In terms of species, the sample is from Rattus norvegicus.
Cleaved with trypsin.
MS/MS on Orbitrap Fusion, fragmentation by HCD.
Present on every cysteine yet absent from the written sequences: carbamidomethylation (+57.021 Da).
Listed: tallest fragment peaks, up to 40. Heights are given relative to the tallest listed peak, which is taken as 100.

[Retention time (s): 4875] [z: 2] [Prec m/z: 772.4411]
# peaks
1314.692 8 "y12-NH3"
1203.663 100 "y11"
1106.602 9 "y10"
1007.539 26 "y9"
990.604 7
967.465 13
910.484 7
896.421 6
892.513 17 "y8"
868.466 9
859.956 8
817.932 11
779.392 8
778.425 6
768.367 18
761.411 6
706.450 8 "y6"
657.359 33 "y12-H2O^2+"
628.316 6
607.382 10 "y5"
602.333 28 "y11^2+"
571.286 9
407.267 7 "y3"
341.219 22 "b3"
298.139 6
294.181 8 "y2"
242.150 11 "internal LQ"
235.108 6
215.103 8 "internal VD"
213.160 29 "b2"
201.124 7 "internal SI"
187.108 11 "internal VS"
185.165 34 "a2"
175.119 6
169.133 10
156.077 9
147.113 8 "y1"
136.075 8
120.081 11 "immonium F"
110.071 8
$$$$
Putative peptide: VLQPVDGEVSILFK
Probability: 99%
Next best: none
Molecular formula: C72H118N16O21; Monoisotopic mass: 1542.8657 Da; Error: +1.2 ppm; Share of listed intensity explained: 70%; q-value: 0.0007; Source protein: CD166 antigen (Alcam, O35112); Residues: 176-189; Protein's organism: Rattus norvegicus; Precursor neutral mass: 1542.868 Da; Order not shown by the fragments: V1-L2, G7-E8, S10-I11